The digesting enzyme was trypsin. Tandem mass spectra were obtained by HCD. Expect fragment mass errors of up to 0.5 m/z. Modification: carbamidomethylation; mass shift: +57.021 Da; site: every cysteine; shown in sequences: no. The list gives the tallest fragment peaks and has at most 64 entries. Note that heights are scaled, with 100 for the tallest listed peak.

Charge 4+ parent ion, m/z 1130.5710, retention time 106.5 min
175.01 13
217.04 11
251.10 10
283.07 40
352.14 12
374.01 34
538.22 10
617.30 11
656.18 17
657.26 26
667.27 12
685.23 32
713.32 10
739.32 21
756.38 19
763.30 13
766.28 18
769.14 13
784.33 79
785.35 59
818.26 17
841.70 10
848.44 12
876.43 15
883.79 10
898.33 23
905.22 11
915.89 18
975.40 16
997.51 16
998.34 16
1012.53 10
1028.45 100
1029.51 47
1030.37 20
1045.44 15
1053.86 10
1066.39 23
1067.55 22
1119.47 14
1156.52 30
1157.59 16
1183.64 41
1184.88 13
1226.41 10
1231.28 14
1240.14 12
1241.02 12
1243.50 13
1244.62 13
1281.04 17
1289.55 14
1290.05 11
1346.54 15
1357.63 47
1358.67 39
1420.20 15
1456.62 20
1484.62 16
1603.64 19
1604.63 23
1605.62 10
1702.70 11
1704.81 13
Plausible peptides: {"LHTDAFVPGQPFELQFLVLEN(+0.98)EYQVFVNSKPICQFAHR": "speculative", "LHTDAFVPGQ(+0.98)PFELQFLVLENEYQVFVNSKPICQFAHR": "speculative", "LHTDAFVPGQPFELQFLVLENEYQVFVNSKPICQFAHR picked at isotope +1": "speculative", "LHTDAFVPGQPFELQ(+0.98)FLVLENEYQVFVNSKPICQFAHR": "speculative"}
Marked peaks under the best match:
y1 +R 175.01
y6 818.26
y8 +PI 1028.45
y9 +K 1156.52
y10 +S 1243.50
y11 +N 1357.63
y12 +V 1456.62
y13 +F 1603.64
y14 +V 1702.70
y15^2 +Q 915.89
y16^2 +Y 997.51
y19^2 +EN(+0.98)E 1183.64
y20^2 +L 1241.02
y21^2 +V 1290.05
y22^2 +L 1346.54
y22^3 898.33
y23^2 +F 1420.20
y24^2 +Q 1484.62
b2 +LH 251.10
b3 +T 352.14
b5 +DA 538.22
b6 +F 685.23
b7 +V 784.33
b10 +PGQ 1066.39
y21-18^2 1281.04
b6-18 667.27
b7-18 766.28
a6 657.26
y18^2 or y27^3 1119.47
y8 M+1 1029.51
y9 M+1 1157.59
y10 M+1 1244.62
y11 M+1 1358.67